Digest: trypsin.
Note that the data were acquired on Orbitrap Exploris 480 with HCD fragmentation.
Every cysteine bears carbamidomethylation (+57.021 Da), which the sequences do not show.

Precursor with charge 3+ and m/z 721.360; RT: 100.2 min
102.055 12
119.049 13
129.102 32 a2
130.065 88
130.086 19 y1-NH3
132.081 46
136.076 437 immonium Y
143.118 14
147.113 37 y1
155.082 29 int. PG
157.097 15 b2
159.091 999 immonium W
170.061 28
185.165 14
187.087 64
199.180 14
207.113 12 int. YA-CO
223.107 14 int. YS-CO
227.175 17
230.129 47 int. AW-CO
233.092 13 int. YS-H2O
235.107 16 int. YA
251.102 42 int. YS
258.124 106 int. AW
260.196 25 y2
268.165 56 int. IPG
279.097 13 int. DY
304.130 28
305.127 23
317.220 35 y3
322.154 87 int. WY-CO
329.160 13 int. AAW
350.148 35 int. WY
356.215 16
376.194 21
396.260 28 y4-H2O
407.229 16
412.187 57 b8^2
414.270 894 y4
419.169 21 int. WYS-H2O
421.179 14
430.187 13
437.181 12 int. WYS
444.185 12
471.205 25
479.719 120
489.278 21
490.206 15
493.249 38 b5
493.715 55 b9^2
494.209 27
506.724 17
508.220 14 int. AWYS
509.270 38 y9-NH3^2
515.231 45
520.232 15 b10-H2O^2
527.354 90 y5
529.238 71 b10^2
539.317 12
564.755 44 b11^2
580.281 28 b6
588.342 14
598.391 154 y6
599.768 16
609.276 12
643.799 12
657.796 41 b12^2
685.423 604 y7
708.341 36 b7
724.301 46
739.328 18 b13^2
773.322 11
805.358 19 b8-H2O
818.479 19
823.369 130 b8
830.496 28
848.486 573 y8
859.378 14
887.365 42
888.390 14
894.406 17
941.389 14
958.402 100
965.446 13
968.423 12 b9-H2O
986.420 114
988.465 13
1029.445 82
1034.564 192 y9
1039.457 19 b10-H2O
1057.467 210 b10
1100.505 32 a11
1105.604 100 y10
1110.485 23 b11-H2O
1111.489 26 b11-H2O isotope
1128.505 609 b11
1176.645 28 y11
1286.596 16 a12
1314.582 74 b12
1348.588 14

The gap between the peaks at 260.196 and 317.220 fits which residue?
The gap is 57.024, which matches glycine (G), residue mass 57.021.

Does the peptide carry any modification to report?
None.

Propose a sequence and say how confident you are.
VGAQHSQDYAAWYSAIPGLK, probability 0.99

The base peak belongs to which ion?
Ion immonium W is the peak at m/z 159.091: the immonium ion of tryptophan.

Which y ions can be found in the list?
y1, y2, y3, y4, y5, y6, y7, y8, y9, y10 and y11.

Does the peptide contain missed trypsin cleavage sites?
No missed sites.

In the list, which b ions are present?
b2, b5, b6, b7, b8, b9, b10, b11, b12 and b13.